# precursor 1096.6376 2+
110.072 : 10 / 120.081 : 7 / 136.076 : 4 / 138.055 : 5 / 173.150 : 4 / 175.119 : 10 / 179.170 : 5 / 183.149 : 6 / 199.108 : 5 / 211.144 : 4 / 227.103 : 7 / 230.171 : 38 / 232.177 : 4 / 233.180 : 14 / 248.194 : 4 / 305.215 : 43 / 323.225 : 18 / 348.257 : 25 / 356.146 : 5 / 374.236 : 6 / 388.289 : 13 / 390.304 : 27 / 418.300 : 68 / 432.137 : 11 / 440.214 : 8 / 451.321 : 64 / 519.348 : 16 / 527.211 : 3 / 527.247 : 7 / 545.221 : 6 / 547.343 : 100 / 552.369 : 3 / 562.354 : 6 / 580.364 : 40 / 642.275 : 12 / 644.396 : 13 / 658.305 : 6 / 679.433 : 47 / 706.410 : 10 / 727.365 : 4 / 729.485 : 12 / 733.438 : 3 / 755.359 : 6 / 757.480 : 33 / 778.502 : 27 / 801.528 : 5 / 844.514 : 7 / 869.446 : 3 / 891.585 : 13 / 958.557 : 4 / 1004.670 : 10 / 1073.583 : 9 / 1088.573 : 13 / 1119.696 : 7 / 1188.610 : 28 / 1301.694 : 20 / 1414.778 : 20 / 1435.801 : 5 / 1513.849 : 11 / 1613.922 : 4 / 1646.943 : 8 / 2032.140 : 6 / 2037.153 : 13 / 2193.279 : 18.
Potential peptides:
#1 [+304.2071]-LEPISNDDLLVVEK[+304.2071]: very high
Modified residues: a TMTpro tag on the N-terminus and a TMTpro tag on K14; Chemical formula: C86[13C]14H168N18[15N]4O31; Theoretical neutral mass: 2191.2597 Da; Precursor error: +0.4 ppm; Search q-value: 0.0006; Taxon: Homo sapiens; Measured neutral mass: 2191.261 Da
Fragment annotation:
110.072 : 10 "none" / 120.081 : 7 "none" / 136.076 : 4 "none" / 138.055 : 5 "none" / 173.150 : 4 "none" / 175.119 : 10 "none" / 179.170 : 5 "none" / 183.149 : 6 "internal PI-CO" / 199.108 : 5 "internal EP-CO" / 211.144 : 4 "internal PI" / 227.103 : 7 "internal EP" / 230.171 : 38 "none" / 232.177 : 4 "none" / 233.180 : 14 "none" / 248.194 : 4 "none" / 305.215 : 43 "cleaved tag" / 323.225 : 18 "none" / 348.257 : 25 "none" / 356.146 : 5 "none" / 374.236 : 6 "none" / 388.289 : 13 "none" / 390.304 : 27 "a(1)+" / 418.300 : 68 "b(1)+" / 432.137 : 11 "internal SNDD" / 440.214 : 8 "none" / 451.321 : 64 "y(1)+" / 519.348 : 16 "a(2)+" / 527.211 : 3 "none" / 527.247 : 7 "internal PISND" / 545.221 : 6 "none" / 547.343 : 100 "b(2)+" / 552.369 : 3 "none" / 562.354 : 6 "y(2)-H2O+" / 580.364 : 40 "y(2)+" / 642.275 : 12 "internal PISNDD" / 644.396 : 13 "b(3)+" / 658.305 : 6 "none" / 679.433 : 47 "y(3)+" / 706.410 : 10 "none" / 727.365 : 4 "none" / 729.485 : 12 "a(4)+" / 733.438 : 3 "none" / 755.359 : 6 "none" / 757.480 : 33 "b(4)+" / 778.502 : 27 "y(4)+" / 801.528 : 5 "none" / 844.514 : 7 "b(5)+" / 869.446 : 3 "none" / 891.585 : 13 "y(5)+" / 958.557 : 4 "b(6)+" / 1004.670 : 10 "y(6)+" / 1073.583 : 9 "b(7)+" / 1088.573 : 13 "none" / 1119.696 : 7 "y(7)+" / 1188.610 : 28 "b(8)+" / 1301.694 : 20 "b(9)+" / 1414.778 : 20 "b(10)+" / 1435.801 : 5 "y(10)+" / 1513.849 : 11 "b(11)+" / 1613.922 : 4 "none" / 1646.943 : 8 "none" / 2032.140 : 6 "none" / 2037.153 : 13 "none" / 2193.279 : 18 "none".

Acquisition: organism=Homo sapiens. Enzyme used for proteolysis: trypsin. Instrument | Q Exactive HF-X. The peak lists were processed by MaxQuant, which moves fragments of known charge to their 1+ m/z.